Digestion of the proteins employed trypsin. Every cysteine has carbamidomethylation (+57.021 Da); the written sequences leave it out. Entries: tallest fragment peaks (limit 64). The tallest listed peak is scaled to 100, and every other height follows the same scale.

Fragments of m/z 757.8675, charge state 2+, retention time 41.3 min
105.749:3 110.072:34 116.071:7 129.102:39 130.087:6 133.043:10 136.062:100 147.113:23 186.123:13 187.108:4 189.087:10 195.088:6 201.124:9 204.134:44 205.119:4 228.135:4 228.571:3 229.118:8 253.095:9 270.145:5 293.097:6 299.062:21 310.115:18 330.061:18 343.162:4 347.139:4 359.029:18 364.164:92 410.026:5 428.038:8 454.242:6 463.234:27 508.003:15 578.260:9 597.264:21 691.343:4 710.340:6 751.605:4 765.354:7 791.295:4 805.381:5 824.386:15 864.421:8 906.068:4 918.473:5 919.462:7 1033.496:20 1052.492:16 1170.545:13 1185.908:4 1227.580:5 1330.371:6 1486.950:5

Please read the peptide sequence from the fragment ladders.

Precursor neutral mass is 1513.720 Da (m/z 757.8675, charge state 2+).

Stepping through the y ions from the C-terminus, beginning from water plus a proton (19.018):
y1 147.113: +128.095 = K
y2 204.134: +57.021 = G
y3 364.164: +160.030 = C(+57.02)
y4 463.234: +99.070 = V
y5 578.260: +115.026 = D
y6 691.343: +113.083 = L/I
y7 805.381: +114.038 = N
y8 918.473: +113.092 = L/I
y9 1033.496: +115.023 = D
y10 1170.545: +137.049 = H
y11 1227.580: +57.035 = G
MH+ - last y ion: 287.15 = a gap consistent with M + R

Stepping through the b ions from the N-terminus, beginning from a proton (1.007):
b2 189.087: +188.080 = a gap consistent with G + M, or S + T
b? 597.264: +408.177 = a gap of unknown composition
b? 710.340: +113.076 = L/I
b? 824.386: +114.046 = N
b? 1052.492: +228.106 = a gap consistent with D + L/I, or E + V, or M + P

Between the cleavages of b 189.087 and y 1227.580, by the precursor mass: 99.07 = V

Reading, N- to C-terminus: <188.080>VGHDLNLDVCGK (unresolved stretches are given as masses). I and L are not distinguished.

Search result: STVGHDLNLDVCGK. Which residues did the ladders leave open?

- ST: calculated 188.080, observed 188.080
The whole peptide comes to 1513.719 Da, against 1513.720 measured.

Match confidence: confident
Annotation:
| m/z | ion |
|---|---|
| 110.072 | imm(H) |
| 129.102 | y(1)-H2O |
| 130.087 | y(1)-NH3 |
| 133.043 | imm(C(cam)) |
| 147.113 | y(1) |
| 186.123 | y(2)-H2O |
| 187.108 | y(2)-NH3 |
| 189.087 | b(2) |
| 195.088 | int. GH |
| 201.124 | int. TV |
| 204.134 | y(2) |
| 228.135 | int. LN |
| 229.118 | int. DL |
| 253.095 | int. HD |
| 270.145 | b(3)-H2O |
| 310.115 | int. GHD |
| 343.162 | int. DLN |
| 347.139 | y(3)-NH3 |
| 364.164 | y(3) |
| 463.234 | y(4) |
| 578.260 | y(5) |
| 597.264 | b(6) |
| 691.343 | y(6) |
| 710.340 | b(7) |
| 805.381 | y(7) |
| 824.386 | b(8) |
| 918.473 | y(8) |
| 919.462 | b(9)-H2O |
| 1033.496 | y(9) |
| 1052.492 | b(10) |
| 1170.545 | y(10) |
| 1227.580 | y(11) |